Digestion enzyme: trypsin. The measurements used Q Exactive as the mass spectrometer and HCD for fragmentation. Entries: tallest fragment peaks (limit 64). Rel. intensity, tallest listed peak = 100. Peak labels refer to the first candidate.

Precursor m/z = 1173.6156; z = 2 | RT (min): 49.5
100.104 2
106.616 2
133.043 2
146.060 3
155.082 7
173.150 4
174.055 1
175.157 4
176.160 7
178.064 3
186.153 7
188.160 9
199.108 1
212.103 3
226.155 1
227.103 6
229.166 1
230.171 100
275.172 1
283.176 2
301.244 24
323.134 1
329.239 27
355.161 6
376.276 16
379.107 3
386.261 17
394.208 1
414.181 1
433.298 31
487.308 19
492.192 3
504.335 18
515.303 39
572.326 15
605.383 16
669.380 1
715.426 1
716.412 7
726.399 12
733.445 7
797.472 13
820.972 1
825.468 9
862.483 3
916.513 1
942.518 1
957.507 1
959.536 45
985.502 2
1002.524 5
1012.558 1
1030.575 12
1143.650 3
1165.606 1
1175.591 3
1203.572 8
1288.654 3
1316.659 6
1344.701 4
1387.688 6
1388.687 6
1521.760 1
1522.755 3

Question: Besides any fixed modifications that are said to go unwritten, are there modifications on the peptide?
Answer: Yes. What should be reported: a TMT 6/10/11-plex tag on the N-terminus, carbamidomethylation on C8, dioxidation on W9 and a TMT 6/10/11-plex tag on K18.

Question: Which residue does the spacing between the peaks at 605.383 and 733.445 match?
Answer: The residue matching the gap of 128.062 is glutamine (Q), residue mass 128.059.

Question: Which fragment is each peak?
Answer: 133.043 C(cam) immonium, 155.082 int. GP, 199.108 int. PE-28, 212.103 int. GPG, 227.103 int. PE, 230.171 intact tag, 301.244 a1, 329.239 b1, 355.161 int. PEQ, 376.276 y1, 379.107 int. C(+57.02)W(+31.99), 386.261 b2, 414.181 int. PGVC(+57.02), 433.298 y2, 487.308 a3, 492.192 int. C(+57.02)W(+31.99)L, 504.335 y3, 515.303 b3, 572.326 b4, 605.383 y4, 669.380 b5, 715.426 y5-18, 716.412 y5-17, 726.399 b6, 733.445 y5, 797.472 a7, 825.468 b7, 862.483 y6, 942.518 y7-17, 957.507 a8, 959.536 y7, 985.502 b8, 1012.558 y8-18, 1030.575 y8, 1143.650 y9, 1203.572 b9, 1288.654 a10, 1316.659 b10, 1344.701 y10-17, 1387.688 b11, 1388.687 b11 isotope, 1521.760 y11

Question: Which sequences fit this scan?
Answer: (+229.16)-VGEGPGVC(+57.02)W(+31.99)LAPEQTAGK(+229.16)
How sure: probable, 90%

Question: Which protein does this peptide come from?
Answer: Aminopeptidase B (Rnpep, Q8VCT3), residues 144 to 161.